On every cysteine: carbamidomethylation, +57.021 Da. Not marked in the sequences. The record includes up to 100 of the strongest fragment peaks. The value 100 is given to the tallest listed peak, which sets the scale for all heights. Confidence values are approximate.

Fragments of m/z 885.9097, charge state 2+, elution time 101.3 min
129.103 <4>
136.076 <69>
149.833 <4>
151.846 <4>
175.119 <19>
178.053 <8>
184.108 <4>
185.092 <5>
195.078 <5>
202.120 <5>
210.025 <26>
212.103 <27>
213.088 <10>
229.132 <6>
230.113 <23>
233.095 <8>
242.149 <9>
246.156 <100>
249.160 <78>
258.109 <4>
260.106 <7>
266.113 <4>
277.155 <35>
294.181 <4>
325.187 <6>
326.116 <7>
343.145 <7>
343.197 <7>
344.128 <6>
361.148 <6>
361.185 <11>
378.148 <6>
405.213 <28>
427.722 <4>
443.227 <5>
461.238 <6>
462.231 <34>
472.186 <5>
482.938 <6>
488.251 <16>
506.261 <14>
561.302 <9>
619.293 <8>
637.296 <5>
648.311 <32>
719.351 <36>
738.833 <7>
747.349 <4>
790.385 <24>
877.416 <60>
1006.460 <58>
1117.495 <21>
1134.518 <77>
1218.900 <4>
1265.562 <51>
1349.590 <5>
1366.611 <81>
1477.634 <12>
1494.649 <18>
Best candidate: YLQTMQESAAWTDAR
Estimated confidence: 0.99
PTMs: none | Elemental formula: C76H115N21O26S | Calculated monoisotopic mass: 1769.8043 Da | Share of listed intensity explained: 86% | Protein's organism: Leishmania tarentolae
Peak assignments:
- y1 +R, 175.119
- y2 +A, 246.156
- y3 +D, 361.185
- y4 +T, 462.231
- y5 +W, 648.311
- y6 +A, 719.351
- y7 +A, 790.385
- y8 +S, 877.416
- y9 +E, 1006.460
- y10 +Q, 1134.518
- y11 +M, 1265.562
- y12 +T, 1366.611
- b2 +YL, 277.155
- b3 +Q, 405.213
- b4 +T, 506.261
- b5 +M, 637.296
- y2-NH3, 229.132
- y10-NH3, 1117.495
- y12-NH3, 1349.590
- y13-NH3, 1477.634
- y13-H2O++, 738.833
- b4-H2O, 488.251
- b5-H2O, 619.293
- b6-H2O, 747.349
- a2, 249.160
- int QT-CO, 202.120
- int QT-H2O, 212.103
- int QT, 230.113
- int TM, 233.095
- int LQ, 242.149
- int QE, 258.109
- int MQ, 260.106
- int LQT-H2O, 325.187
- int LQT, 343.197
- Imm-Y, 136.076

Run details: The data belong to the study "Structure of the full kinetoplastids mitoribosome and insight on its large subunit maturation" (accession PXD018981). Organisms in this study: Leishmania tarentolae and Trypanosoma cruzi cruzi. Proteolysis: trypsin. Recorded with HCD fragmentation (instrument: Q Exactive).